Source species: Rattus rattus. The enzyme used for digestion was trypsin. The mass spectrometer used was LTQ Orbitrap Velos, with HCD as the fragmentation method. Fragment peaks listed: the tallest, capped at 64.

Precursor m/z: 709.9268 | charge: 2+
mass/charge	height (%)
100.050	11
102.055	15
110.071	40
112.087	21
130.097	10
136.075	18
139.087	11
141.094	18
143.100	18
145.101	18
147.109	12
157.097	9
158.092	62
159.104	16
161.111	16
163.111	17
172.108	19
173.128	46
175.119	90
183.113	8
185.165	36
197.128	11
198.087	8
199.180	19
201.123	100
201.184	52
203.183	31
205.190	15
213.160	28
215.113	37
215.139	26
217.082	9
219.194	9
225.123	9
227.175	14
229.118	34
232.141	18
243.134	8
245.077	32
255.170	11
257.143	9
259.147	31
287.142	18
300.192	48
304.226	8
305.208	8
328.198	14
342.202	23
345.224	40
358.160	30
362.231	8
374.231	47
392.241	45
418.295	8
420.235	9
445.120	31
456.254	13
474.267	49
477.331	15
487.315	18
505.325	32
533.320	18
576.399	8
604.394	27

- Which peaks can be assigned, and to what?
  175.12 (y1), 232.14 (y2), 345.22 (y3), 474.27 (y4), 392.24 (b1), 505.33 (b2), 604.39 (b3), 158.09 (y1-NH3), 215.11 (y2-NH3), 328.20 (y3-NH3), 456.25 (y4-H2O), 487.32 (b2-H2O), 477.33 (a2), 576.40 (a3), 342.20 (int(ILD)), 358.16 (int(LDE)), 102.06 (immonium E), 112.09 (immonium R-NH3), 305.21 (cleaved tag)

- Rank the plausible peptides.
  (itraq8)-SLVILDELGR (0.99)